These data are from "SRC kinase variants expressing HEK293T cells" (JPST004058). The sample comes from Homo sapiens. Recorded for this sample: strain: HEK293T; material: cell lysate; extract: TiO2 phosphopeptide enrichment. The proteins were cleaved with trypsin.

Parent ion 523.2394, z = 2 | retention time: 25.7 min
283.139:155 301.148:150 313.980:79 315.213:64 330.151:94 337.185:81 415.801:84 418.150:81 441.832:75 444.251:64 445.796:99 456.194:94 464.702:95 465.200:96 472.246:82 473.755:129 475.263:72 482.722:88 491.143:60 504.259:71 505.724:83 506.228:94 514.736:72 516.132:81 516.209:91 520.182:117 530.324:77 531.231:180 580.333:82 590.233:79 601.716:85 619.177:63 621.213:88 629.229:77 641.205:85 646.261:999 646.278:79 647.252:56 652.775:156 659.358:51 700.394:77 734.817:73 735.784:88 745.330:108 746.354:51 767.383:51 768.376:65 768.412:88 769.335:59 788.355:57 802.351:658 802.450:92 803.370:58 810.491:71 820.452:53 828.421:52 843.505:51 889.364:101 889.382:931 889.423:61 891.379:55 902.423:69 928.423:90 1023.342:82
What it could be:
1) GVSGVDLY[Phospho]R	confident
Mods: phosphorylation on Y8 | Share of listed intensity explained: 44% | Bonds covered: 6 of 8 | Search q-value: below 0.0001 | Protein: Nuclear receptor corepressor 2 (NCOR2, Q9Y618) | Location: 1617-1625 | Protein's organism: Homo sapiens | Precursor neutral mass: 1044.464 Da | Order not shown by the fragments: G1-V2, Y8-R9
What each peak is: 283.139 b4-H2O; 301.148 b4; 418.150 y2; 531.231 y3; 629.229 y4-NH3; 646.261 y4; 745.330 y5; 802.351 y6; 889.382 y7